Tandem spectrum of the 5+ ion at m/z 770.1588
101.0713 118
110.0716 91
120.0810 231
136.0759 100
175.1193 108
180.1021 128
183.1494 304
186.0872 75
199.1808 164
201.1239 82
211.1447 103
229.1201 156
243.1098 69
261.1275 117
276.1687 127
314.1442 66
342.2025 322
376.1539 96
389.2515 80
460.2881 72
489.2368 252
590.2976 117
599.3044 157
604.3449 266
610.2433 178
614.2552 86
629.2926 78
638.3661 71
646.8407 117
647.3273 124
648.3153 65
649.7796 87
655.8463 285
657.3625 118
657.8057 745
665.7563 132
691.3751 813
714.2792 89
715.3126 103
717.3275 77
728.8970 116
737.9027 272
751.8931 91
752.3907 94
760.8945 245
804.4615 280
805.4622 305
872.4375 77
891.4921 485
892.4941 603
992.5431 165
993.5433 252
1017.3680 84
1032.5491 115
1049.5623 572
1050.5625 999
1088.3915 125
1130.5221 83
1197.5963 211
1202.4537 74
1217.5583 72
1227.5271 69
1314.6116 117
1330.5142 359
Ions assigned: {"y1": 175.1193, "y11^2": 657.3625, "b8": 1017.3680, "b9": 1088.3915, "b11": 1202.4537, "b12": 1330.5142, "b12^2": 665.7563, "b13^2": 714.2792, "immonium Q": 101.0713, "immonium H": 110.0716, "immonium F": 120.0810, "immonium Y": 136.0759}
Assignment: FQMDHDNEAGGQPLAYLNIDGC(+57.02)SQVSHITVNM(+15.99)IR (confidence 60%)
Probably mixed in: LDLM(+15.99)GTSISGSALTR (2+, m/z 769.40): b2 229.1201, b3 342.2025, y3 389.2515, y4 460.2881, b4 489.2368, y7 691.3751, y9 891.4921, y11 1049.5623

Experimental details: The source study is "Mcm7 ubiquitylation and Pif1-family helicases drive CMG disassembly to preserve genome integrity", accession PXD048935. Sample species: Saccharomyces cerevisiae. The sample: strain: W303 background; material: cell extract immunoprecipitate; time: mid S-phase; extract: IgG immunoprecipitation, gel lane cut into 40 slices. Proteins were subjected to digestion with trypsin. Note that the instrument was Orbitrap Exploris 480.